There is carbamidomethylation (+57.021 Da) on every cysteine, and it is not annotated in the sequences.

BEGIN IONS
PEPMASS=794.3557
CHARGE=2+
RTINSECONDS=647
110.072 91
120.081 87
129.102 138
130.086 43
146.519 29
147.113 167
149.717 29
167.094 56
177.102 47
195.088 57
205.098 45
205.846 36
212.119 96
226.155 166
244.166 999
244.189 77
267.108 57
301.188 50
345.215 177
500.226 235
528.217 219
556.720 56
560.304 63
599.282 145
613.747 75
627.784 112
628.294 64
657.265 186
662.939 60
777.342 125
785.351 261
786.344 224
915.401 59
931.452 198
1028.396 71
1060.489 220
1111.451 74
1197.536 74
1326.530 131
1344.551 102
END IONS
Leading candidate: FGEGHEQENTNTPK [99%]
Chemical formula: C66H98N20O26 | Calculated monoisotopic mass: 1586.6961 Da | Precursor mass error: +0.5 ppm | Intensity explained: 84% | Bonds covered: 9 of 13 | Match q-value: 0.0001 | Residues whose order the peaks leave open: F1-G2, Q7-N9, T10-N11
Fragment matches: [(244.17, "y2"), (785.35, "precursor-H2O++"), (500.23, "a5"), (1060.49, "y9"), (528.22, "b5"), (931.45, "y8"), (657.27, "b6"), (345.22, "y3"), (147.11, "y1"), (226.16, "y2-H2O"), (599.28, "y10++"), (129.10, "y1-H2O"), (1326.53, "b12-H2O"), (627.78, "y11++"), (1344.55, "b12"), (110.07, "H immonium"), (120.08, "F immonium"), (613.75, "b11-NH3++"), (1111.45, "b10-H2O"), (1197.54, "y10"), (1028.40, "b9"), (560.30, "y5"), (267.11, "internal HE"), (195.09, "internal GH"), (167.09, "internal GH-CO"), (556.72, "b10-NH3++"), (177.10, "a2"), (205.10, "b2"), (130.09, "y1-NH3")]

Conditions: Proteins were proteolysed with trypsin. Which fragmentation method? HCD.